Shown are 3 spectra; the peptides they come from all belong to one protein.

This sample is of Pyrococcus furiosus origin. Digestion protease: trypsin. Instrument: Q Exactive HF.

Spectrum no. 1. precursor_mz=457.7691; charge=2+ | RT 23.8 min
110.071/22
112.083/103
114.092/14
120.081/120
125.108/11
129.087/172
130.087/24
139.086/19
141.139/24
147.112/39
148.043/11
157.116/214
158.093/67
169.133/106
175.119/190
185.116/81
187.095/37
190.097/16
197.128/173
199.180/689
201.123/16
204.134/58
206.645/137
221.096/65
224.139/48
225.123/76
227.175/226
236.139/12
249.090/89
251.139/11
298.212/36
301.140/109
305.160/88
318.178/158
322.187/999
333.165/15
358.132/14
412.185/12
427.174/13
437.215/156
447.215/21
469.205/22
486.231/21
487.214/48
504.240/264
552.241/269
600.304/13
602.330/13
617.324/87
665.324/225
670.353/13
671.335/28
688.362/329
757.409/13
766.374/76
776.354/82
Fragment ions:
m/z 147.11: y1
m/z 204.13: y2
m/z 318.18: y3
m/z 447.22: y4
m/z 504.24: y5
m/z 617.32: y6
m/z 688.36: y7
m/z 227.18: b2
m/z 298.21: b3
m/z 130.09: y1-NH3
m/z 486.23: y5-H2O
m/z 487.21: y5-NH3
m/z 670.35: y7-H2O
m/z 671.34: y7-NH3
m/z 199.18: a2
m/z 358.13: int GENG
Peptide call: LIAIGENGK
Assignment confidence: near certain, 99%

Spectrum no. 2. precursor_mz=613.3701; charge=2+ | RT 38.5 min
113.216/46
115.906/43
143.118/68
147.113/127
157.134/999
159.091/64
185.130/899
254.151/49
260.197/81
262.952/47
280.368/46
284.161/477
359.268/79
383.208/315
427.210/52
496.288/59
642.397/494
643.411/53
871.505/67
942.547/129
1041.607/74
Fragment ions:
m/z 147.11: y1
m/z 260.20: y2
m/z 359.27: y3
m/z 642.40: y5
m/z 871.51: y7
m/z 942.55: y8
m/z 1041.61: y9
m/z 185.13: b2
m/z 157.13: a2
m/z 383.21: int PWV
m/z 159.09: W immonium
Peptide call: AIVATQPWVIK
Assignment confidence: near certain, 99%

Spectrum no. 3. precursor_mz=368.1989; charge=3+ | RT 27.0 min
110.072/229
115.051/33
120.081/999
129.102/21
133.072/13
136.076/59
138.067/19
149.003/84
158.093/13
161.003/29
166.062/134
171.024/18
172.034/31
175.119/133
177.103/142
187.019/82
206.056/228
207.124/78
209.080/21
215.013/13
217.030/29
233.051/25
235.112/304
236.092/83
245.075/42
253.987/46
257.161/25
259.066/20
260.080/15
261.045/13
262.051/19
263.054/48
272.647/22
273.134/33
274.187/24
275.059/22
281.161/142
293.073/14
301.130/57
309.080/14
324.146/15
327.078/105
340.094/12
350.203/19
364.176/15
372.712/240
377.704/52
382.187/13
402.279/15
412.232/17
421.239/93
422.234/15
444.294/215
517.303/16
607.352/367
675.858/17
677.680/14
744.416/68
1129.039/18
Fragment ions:
m/z 175.12: y1
m/z 274.19: y2
m/z 444.29: y4
m/z 607.35: y5
m/z 744.42: y6
m/z 372.71: y6 2+
m/z 421.24: y7 2+
m/z 281.16: y7 3+
m/z 115.05: b2
m/z 158.09: y1-NH3
m/z 257.16: y2-NH3
m/z 273.13: int HY-CO
m/z 301.13: int HY
m/z 382.19: int FPH
m/z 110.07: H immonium
m/z 120.08: F immonium
m/z 136.08: Y immonium
Peptide call: GGFPHYGIVR
Assignment confidence: near certain, 99%

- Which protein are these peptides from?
  Large ribosomal subunit protein uL3 (rpl3, Q8TZZ8).

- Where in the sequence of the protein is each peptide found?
  AIVATQPWVIK (165-175), LIAIGENGK (286-294), GGFPHYGIVR (309-318).

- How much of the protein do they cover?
  8% coverage, from 30 of 365 residues.